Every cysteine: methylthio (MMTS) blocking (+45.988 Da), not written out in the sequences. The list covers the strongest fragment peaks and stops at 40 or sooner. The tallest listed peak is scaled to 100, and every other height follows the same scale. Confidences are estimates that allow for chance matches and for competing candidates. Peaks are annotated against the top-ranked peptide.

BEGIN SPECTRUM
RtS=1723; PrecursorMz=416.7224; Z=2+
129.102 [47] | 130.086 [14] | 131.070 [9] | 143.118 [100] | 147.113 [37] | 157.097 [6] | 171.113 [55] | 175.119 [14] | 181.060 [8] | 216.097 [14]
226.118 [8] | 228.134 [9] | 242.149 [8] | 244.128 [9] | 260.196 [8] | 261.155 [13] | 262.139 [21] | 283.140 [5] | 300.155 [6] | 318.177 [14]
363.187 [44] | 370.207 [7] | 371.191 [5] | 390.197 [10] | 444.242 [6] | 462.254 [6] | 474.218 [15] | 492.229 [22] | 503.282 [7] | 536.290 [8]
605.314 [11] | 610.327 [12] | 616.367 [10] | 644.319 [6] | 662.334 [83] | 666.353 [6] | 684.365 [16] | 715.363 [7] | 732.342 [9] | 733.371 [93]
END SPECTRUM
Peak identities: 147.113 (y(1) +K), 262.139 (y(2) +D), 363.187 (y(3) +T), 492.229 (y(4) +E), 605.314 (y(5) +L), 662.334 (y(6) +G), 733.371 (y(7) +A), 171.113 (b(2) +VA), 228.134 (b(3) +G), 129.102 (y(1)-H2O), 130.086 (y(1)-NH3), 244.128 (y(2)-H2O), 474.218 (y(4)-H2O), 644.319 (y(6)-H2O), 715.363 (y(7)-H2O), 143.118 (a(2)), 242.149 (int(AGL)), 300.155 (int(GLE)), 371.191 (int(AGLE))
Sequence: VAGLETDK (confidence 0.99)
PTMs: none
Theoretical neutral mass: 831.4338 Da
Precursor mass error: -4.3 ppm
Bonds covered: 7 of 7
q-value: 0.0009
From protein: C2 domain-containing protein (AXG93_879s1070, A0A176WS12)
Location: 534-541
Protein's organism: Marchantia polymorpha
Stretches of unproven order: none

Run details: Biological source: Marchantia polymorpha. Digested with trypsin. Fragmentation was carried out by HCD, with Orbitrap Exploris 480 as the instrument.